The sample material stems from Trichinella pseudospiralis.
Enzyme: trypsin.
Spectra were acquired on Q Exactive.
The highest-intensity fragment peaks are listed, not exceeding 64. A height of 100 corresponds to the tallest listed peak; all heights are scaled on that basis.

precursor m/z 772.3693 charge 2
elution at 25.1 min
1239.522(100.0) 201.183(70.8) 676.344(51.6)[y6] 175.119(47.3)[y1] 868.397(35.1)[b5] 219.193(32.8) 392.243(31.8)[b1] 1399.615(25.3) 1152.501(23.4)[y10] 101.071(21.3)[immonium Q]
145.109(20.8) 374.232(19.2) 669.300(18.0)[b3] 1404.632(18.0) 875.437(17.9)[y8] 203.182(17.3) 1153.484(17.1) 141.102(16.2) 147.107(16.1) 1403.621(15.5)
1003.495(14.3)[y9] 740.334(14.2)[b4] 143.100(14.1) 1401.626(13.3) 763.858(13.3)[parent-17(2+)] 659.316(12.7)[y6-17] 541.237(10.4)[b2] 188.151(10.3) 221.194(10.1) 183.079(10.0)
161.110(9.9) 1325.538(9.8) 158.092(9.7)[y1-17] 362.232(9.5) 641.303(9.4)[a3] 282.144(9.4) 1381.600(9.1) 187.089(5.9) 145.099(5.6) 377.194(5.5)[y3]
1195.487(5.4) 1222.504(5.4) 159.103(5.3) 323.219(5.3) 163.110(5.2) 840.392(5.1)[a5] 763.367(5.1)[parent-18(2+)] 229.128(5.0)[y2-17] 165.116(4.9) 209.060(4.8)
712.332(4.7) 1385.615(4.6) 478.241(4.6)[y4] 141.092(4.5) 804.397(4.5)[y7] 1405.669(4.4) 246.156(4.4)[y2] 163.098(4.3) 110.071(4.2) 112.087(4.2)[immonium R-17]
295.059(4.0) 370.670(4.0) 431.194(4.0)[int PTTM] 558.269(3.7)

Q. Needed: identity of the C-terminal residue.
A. R = arginine.

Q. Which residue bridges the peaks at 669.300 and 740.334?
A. That is a gap of 71.034, so it matches alanine (A) (residue mass 71.037).

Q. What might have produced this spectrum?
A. (+304.21)-SC(+45.99)QAQPTTMAR - very high, 99%

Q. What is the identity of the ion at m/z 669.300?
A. The peak at m/z 669.300 comes from b3, that is, the first 3 residues (SCQ), charge 1+.

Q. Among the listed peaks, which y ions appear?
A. y1, y2, y3, y4, y6, y7, y8, y9 and y10.

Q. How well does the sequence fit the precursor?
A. Compared with the calculated m/z (772.3703), the error amounts to -1.2 ppm.